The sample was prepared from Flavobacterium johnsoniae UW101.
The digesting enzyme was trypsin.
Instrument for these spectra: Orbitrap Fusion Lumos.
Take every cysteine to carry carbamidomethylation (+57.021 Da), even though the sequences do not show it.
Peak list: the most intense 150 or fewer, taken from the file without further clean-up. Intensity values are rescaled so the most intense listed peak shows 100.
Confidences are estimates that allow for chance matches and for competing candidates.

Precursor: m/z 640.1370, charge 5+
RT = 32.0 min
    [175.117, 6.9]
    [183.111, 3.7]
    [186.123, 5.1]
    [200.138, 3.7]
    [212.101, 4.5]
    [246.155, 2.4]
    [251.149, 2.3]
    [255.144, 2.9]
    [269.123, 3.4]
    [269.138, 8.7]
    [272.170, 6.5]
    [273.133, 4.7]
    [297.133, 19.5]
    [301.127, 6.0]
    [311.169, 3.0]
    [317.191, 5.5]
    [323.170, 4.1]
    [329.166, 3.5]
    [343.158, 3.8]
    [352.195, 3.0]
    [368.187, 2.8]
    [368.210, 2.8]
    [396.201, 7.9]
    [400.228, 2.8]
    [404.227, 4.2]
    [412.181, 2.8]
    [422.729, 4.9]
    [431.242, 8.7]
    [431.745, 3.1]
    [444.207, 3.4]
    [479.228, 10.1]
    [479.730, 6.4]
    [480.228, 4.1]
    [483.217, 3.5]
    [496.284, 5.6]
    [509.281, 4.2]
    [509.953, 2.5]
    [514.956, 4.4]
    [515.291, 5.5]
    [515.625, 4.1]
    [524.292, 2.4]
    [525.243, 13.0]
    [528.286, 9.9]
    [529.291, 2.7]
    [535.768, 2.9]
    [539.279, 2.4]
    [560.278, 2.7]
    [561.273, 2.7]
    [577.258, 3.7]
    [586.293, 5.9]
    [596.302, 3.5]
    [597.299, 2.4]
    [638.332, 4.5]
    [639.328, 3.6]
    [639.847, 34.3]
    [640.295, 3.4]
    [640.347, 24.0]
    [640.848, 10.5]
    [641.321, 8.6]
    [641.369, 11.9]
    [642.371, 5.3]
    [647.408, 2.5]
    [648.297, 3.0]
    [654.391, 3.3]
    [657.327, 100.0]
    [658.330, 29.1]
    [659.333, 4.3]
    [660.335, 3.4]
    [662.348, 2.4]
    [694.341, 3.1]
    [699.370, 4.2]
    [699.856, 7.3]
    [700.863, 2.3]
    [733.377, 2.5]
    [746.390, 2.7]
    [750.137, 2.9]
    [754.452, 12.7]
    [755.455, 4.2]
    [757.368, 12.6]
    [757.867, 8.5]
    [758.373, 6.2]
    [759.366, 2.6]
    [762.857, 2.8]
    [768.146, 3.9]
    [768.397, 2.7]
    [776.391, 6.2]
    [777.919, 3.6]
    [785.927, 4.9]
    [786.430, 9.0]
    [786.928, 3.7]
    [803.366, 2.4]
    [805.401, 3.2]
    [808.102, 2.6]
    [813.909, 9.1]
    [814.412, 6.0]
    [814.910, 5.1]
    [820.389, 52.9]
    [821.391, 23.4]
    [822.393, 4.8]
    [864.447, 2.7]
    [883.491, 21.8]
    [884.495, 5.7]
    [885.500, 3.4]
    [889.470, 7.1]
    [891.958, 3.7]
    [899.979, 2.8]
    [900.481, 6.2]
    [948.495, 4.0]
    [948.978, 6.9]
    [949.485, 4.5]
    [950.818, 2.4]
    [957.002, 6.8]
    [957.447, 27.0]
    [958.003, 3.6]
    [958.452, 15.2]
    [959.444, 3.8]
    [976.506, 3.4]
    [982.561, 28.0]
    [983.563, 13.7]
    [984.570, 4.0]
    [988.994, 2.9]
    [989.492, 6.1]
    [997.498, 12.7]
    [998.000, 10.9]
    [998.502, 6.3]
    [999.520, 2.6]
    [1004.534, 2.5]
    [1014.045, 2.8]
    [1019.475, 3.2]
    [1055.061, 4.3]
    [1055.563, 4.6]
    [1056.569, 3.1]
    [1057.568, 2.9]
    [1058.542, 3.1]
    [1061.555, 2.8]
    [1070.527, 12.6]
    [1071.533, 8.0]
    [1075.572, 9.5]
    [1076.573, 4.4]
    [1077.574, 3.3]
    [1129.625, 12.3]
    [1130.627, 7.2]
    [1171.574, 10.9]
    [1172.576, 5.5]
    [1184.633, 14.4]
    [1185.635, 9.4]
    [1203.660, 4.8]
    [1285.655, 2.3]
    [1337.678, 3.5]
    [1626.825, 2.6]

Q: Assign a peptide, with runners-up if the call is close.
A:
#1 KAFGKDEISVKPNGVLDNLTLHYPNEAAR (firm, 99%)

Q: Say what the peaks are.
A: y6 (657.327) | y7 (820.389) | y6 13C (658.330) | y8 (957.447) | y7 13C (821.391) | y8 13C (958.452) | y18^2 (997.498) | y13^2 (757.368) | y9 (1070.527) | y18^2 13C (998.000) | y10 (1171.574) | y8^2 (479.228) | b10 (1075.572) | y14^2 (813.909) | b15^2 13C (786.430) | y13^2 13C (757.867) | y9 13C (1071.533) | y12^2 (699.856) | b8 (889.470) | y17^2 (948.978) | y1 (175.117) | b18^2 (957.002) | y8^2 13C (479.730) | y18^2 13C2 (998.502) | b7 (776.391) | y13^2 13C2 (758.373) | y18-NH3^2 13C (989.492) | y14^2 13C (814.412) | int. HY (301.127) | y10^2 (586.293) | y10 13C (1172.576) | y3 (317.191) | b5-NH3 (515.291) | y14^2 13C2 (814.910) | int. GK (186.123) | b15^2 (785.927) | b11 (1203.660) | y7 13C2 (822.393) | int. HY-CO (273.133) | b20-H2O^2 13C (1055.563) | b18^3 (638.332) | int. PN (212.101) | y17^2 13C (949.485) | b10 13C (1076.573) | y6 13C2 (659.333) | b20-H2O^2 (1055.061) | b4 (404.227) | b13-NH3^2 (699.370) | y8^2 13C2 (480.228) | b18-NH3^2 (948.495) | int. LDN (343.158) | b2-NH3 (183.111) | b2 (200.138) | b15^2 13C2 (786.928) | y16^2 (891.958) | int. PNGVLD (596.302) | y6^2 (329.166) | int. PNEAA (483.217) | int. PNG (269.123) | y6 13C3 (660.335) | b9 (976.506) | int. DNLT (444.207) | b10 13C2 (1077.574) | y14-NH3^2 (805.401) | b10-NH3 (1058.542) | int. TLH (352.195) | y9^2 (535.768) | y18-NH3^2 (988.994) | b17^2 (899.979) | int. PNEA (412.181) | y19^2 (1061.555) | int. PNGV (368.187) | y5 (560.278) | y14 (1626.825) | b7-NH3 (759.366) | b19-H2O^2 (1004.534) | b15^3 (524.292) | y26^3 (950.818) | y7-NH3 (803.366) | y2 (246.155) | int. LH (251.149)

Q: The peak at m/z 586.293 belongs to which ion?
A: Peak at m/z 586.293, assigned y10^2: the last 10 residues (TLHYPNEAAR), charge 2+.